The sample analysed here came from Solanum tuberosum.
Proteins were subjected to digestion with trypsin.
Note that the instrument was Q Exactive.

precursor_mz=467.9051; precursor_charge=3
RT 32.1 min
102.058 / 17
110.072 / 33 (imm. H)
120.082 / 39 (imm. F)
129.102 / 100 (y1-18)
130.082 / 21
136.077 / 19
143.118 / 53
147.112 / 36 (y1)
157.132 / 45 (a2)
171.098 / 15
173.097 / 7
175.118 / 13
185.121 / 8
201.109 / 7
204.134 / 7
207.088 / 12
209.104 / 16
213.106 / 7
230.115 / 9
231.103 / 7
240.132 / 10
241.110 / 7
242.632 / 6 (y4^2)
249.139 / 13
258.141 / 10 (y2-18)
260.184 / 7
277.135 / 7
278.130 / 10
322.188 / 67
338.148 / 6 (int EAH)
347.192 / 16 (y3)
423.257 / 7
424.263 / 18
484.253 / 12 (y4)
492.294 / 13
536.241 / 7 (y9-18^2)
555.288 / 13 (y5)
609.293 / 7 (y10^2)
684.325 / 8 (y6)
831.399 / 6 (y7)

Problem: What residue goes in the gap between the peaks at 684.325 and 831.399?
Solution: The interval measures 147.074 and matches phenylalanine (F), residue mass 147.068.

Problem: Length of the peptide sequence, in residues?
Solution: 12 residues in total.

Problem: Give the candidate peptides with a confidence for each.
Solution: ALKEEFEAHAEK
Probability correct: 99%
Next best: n/a

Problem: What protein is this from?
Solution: ACB domain-containing protein (KY290_034398, A0ABQ7U384), residues 2 to 13 (not unique: other genes encoding it, 1).

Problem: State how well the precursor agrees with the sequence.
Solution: Against the calculated m/z of 467.9051, the error is -0.1 ppm.

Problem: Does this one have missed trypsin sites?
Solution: Missed cleavages: 1; C-terminal to K3.